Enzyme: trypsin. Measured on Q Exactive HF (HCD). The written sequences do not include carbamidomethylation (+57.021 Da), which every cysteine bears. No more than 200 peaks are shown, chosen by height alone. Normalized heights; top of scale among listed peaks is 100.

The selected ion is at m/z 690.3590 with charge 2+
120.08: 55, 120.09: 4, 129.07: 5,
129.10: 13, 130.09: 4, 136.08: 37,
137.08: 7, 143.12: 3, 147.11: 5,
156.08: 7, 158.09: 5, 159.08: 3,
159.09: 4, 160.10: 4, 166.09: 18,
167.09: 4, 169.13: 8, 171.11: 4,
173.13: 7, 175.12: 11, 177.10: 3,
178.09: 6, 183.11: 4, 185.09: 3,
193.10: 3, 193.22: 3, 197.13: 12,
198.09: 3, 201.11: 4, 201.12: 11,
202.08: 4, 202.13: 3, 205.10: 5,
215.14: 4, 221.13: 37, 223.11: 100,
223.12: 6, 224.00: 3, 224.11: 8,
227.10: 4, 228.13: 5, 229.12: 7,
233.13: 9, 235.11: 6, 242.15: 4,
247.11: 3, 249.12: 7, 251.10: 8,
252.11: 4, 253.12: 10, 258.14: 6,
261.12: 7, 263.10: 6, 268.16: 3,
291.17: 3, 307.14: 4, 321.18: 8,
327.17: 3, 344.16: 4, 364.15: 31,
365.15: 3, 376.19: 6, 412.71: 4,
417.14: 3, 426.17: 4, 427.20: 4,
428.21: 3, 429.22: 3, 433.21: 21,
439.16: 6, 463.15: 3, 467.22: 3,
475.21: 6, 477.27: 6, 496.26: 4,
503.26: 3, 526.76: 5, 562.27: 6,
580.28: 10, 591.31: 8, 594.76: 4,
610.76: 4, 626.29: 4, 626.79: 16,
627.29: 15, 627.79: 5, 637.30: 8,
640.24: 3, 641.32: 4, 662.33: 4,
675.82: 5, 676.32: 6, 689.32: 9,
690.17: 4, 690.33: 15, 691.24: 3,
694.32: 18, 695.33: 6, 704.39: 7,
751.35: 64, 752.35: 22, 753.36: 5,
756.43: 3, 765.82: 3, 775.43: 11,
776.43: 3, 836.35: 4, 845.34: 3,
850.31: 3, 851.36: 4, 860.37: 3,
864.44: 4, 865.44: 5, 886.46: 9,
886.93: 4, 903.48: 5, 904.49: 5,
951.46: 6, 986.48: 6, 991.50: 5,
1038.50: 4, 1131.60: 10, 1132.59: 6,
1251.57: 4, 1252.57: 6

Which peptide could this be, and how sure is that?
TFDIQAINGVSSK
Posterior probability: 0.99
Other possibilities: none close

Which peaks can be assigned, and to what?
mz,ion
120.08,immonium F
129.10,y1-H2O
130.09,y1-NH3
147.11,y1
221.13,a2
249.12,b2
321.18,y3
364.15,b3
365.15,b3 M+1
428.21,int. DIQA
477.27,y5
591.31,y6
676.32,b6
704.39,y7
775.43,y8
776.43,y8 M+1
886.46,y9-NH3
903.48,y9
904.49,y9 M+1
1131.60,y11
1132.59,y11 M+1

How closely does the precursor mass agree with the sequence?
Theoretical m/z 690.3619; mass error -4.2 ppm.